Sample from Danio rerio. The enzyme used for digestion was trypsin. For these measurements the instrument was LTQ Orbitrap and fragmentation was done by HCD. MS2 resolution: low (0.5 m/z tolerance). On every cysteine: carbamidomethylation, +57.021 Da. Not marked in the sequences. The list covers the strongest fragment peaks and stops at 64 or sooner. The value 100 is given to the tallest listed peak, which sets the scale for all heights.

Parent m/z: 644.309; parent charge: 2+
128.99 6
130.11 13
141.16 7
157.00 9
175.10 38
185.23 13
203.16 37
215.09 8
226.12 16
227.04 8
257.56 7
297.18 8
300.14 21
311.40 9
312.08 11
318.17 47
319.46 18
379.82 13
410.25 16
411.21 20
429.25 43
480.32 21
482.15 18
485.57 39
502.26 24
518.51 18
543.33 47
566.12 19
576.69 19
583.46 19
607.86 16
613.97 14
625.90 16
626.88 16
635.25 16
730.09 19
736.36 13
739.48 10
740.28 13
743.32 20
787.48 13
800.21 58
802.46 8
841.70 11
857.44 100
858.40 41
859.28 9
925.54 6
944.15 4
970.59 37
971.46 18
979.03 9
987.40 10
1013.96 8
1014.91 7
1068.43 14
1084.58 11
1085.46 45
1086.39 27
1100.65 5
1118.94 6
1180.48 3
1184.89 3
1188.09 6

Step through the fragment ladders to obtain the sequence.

Precursor (2+) at m/z 644.309: neutral mass 1286.603 Da.

y ions read from the C-terminal end; the starting point is water plus a proton (19.018):
y(n) 411.21: +392.19 = a gap that this step does not resolve
y(n) 482.15: +70.94 = A
y(n) 583.46: +101.31 = T
y(n) 743.32: +159.86 = C(+57.02)
y(n) 800.21: +56.89 = G
y(n) 857.44: +57.23 = G
y(n) 970.59: +113.15 = L/I
y(n) 1085.46: +114.87 = D
Spacing between the final y ion and MH+: 202.15 = a gap consistent with A + M, or D + S, or T + T

The b series is read from the N-terminus and starts from a proton (1.007):
b2 203.16: +202.15 = a gap consistent with A + M, or D + S, or T + T
b3 318.17: +115.01 = D

Partial sequence: [202.15 Da]DLGGCTA[392.19 Da]. L stands for leucine or isoleucine, which have the same mass.

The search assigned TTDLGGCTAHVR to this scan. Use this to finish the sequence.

202.15 Da is TT, whose residues add up to 202.095.
392.19 Da is HVR, whose residues add up to 392.228.
The whole peptide comes to 1286.604 Da, against 1286.603 measured.

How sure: very high
Matched peaks: {"157.00": "y1-H2O", "175.10": "y1 or a2", "185.23": "b2-H2O", "203.16": "b2", "300.14": "b3-H2O", "318.17": "b3", "411.21": "y3", "429.25": "y8 2+", "482.15": "y4", "485.57": "y9 2+", "543.33": "y10 2+", "583.46": "y5", "635.25": "precursor-H2O 2+", "743.32": "y6", "800.21": "y7", "857.44": "y8", "858.40": "y8 13C", "970.59": "y9", "971.46": "y9 13C", "1068.43": "y10-NH3", "1085.46": "y10", "1086.39": "y10 13C"}